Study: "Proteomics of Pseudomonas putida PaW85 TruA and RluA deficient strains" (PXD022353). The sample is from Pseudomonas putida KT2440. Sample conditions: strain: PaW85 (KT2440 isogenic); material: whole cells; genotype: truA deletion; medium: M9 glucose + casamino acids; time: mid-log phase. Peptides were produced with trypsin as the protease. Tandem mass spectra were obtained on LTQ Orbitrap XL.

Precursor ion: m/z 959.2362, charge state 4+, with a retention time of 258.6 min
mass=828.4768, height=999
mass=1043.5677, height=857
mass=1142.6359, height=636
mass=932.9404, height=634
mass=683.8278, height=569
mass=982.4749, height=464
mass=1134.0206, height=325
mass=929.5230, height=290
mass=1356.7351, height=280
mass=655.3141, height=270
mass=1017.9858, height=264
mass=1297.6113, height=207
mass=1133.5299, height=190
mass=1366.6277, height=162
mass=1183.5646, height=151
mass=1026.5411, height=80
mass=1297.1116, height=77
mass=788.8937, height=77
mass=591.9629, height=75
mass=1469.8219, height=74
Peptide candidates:
* HLAVGTHGTTYGGNPLGC(cam)AVAC(cam)AVLDVVNTPETLAGIK - 90%
Modified residues: carbamidomethylation on C18 and carbamidomethylation on C22 | Chemical formula: C166H269N47O53S2 | Calculated monoisotopic mass: 3832.9240 Da | Mass error: -2.2 ppm | Share of listed intensity explained: 92% | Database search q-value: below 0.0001 | From protein: Acetylornithine aminotransferase (argD, P59319) | Residues: 275-312 | Organism: Pseudomonas putida | Order taken from the database: H1-N14, P15-L16, G17-A19, C22-A23, P31-K38
What each peak is:
b20+++: 655.3141
b14++: 683.8278
b16++: 788.8937
y8: 828.4768
y9: 929.5230
b19++: 932.9404
b20++: 982.4749
b21++: 1017.9858
y10-NH3: 1026.5411
y10: 1043.5677
b23++: 1133.5299
y11: 1142.6359
b26++: 1297.1116
b26++ 13C: 1297.6113
y13: 1356.7351
b14: 1366.6277
y14: 1469.8219